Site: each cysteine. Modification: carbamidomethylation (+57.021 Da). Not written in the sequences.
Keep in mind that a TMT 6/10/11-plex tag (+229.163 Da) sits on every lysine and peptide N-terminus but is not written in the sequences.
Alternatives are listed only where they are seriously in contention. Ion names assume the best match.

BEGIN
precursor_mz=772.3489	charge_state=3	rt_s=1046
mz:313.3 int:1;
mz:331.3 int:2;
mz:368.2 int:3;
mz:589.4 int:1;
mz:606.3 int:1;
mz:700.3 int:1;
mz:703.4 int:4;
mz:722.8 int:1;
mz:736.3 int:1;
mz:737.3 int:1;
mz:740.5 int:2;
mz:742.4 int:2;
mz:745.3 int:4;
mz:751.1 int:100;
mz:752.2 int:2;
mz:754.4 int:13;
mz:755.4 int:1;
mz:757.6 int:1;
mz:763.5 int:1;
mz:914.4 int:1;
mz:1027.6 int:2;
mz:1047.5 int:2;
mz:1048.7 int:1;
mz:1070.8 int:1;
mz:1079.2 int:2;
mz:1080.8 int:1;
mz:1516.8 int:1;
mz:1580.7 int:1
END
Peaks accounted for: 331.3 y2, 368.2 y5^2, 589.4 b4, 606.3 y4, 703.4 b5, 1027.6 b8, 1580.7 b12
Plausible peptides:
#1 SSANNPNLM[Oxidation]YQDECDRR, 90%
Mods: oxidation on M9
Bond coverage: 6 of 16
Measured neutral mass: 2314.025 Da
Termini: one end was not made by the enzyme

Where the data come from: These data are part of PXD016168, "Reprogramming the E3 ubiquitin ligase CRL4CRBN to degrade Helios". The material is from Homo sapiens. Digestion: trypsin. The peptide ions were fragmented by CID; the mass spectrometer was Orbitrap Fusion Lumos. Fragment tolerance: 0.5 m/z.